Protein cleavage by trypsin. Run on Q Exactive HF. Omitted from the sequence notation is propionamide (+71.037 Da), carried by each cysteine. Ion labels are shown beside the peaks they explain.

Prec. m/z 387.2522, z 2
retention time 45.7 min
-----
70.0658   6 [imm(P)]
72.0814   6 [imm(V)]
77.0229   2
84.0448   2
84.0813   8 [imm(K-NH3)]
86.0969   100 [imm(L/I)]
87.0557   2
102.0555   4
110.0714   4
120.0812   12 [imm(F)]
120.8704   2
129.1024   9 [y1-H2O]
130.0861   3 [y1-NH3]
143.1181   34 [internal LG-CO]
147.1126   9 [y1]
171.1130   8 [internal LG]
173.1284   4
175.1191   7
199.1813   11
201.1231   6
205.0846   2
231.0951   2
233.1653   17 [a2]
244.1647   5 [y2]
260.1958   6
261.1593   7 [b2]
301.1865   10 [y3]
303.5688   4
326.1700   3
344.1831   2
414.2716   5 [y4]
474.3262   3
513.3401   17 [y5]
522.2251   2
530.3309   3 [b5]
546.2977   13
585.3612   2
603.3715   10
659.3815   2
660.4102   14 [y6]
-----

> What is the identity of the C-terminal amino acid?
K = lysine.

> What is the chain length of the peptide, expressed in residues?
7 residues long.

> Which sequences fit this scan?
IFVLGPK
How sure: 90%
Other possibilities: nothing close